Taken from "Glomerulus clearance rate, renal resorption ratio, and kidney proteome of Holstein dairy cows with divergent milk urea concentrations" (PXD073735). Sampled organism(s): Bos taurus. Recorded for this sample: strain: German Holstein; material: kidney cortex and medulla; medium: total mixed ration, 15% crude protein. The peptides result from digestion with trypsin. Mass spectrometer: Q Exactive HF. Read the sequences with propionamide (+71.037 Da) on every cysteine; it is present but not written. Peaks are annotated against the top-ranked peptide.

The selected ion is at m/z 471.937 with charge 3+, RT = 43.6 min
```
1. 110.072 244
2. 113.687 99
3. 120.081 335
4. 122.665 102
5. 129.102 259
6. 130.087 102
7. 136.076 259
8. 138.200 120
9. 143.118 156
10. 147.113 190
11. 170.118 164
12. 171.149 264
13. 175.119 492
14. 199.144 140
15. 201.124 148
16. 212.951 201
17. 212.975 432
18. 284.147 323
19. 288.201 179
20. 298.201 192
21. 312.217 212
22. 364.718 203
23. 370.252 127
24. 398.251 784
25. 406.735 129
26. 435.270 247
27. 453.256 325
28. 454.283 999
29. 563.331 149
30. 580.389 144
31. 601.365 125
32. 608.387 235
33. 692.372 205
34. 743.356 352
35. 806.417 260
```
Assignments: 175.119 -> y1; 288.201 -> y2; 435.270 -> y3; 563.331 -> y4; 692.372 -> y5; 806.417 -> y6; 398.251 -> b3; 608.387 -> b5; 370.252 -> a3; 580.389 -> a5; 120.081 -> immonium F
Match: RQIPLNEQFLR
Conf.: confident, 99%
Mods: none
Chemical formula: C63H104N20O17
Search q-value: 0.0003
Order not fixed by the main ion series: R1-I3, P4-L5